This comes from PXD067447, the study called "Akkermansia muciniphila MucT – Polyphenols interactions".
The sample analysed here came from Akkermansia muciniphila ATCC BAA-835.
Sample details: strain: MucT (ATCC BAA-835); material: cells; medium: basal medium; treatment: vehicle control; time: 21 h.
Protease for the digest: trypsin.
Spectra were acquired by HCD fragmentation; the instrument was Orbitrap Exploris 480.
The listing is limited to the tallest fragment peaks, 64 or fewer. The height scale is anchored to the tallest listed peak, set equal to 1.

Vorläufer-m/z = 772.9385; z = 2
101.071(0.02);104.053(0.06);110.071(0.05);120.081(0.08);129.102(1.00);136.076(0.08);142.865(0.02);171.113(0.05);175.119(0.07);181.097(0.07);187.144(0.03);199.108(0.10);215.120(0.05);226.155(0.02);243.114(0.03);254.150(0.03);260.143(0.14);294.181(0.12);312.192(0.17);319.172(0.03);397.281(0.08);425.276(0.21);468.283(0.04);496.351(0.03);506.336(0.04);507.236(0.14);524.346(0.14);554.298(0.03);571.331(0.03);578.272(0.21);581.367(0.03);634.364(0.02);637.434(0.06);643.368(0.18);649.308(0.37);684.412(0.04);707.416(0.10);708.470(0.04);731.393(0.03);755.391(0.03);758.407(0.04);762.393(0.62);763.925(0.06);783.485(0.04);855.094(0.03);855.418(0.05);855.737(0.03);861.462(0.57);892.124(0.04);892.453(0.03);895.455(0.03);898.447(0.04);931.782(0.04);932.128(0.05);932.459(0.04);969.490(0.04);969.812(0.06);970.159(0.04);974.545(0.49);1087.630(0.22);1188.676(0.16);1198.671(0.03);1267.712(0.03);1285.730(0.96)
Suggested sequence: MKPTLLVLAAGMGSR 99%
Molecular formula: C67H121N19O18S2
Precursor error: +3.0 ppm
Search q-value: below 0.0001
Species: Akkermansia muciniphila
Observed mass: 1543.862 Da
Order taken from the database: G11-M12, G13-S14
Matched peaks:
- 175.119: y1
- 319.172: y3
- 507.236: y5
- 578.272: y6
- 649.308: y7
- 762.393: y8
- 861.462: y9
- 974.545: y10
- 1087.630: y11
- 1188.676: y12
- 1285.730: y13
- 643.368: y13^2
- 707.416: y14^2
- 260.143: b2
- 571.331: b5
- 684.412: b6
- 783.485: b7
- 1267.712: y13-H2O
- 634.364: y13-H2O^2
- 243.114: b2-NH3
- 554.298: b5-NH3
- 763.925: precursor-H2O^2
- 171.113: internal PT-CO
- 181.097: internal PT-H2O
- 199.108: internal PT
- 226.155: internal KP
- 294.181: internal PTL-H2O
- 312.192: internal PTL
- 397.281: internal LVLA
- 425.276: internal PTLL
- 524.346: internal PTLLV
- 104.053: imm(M)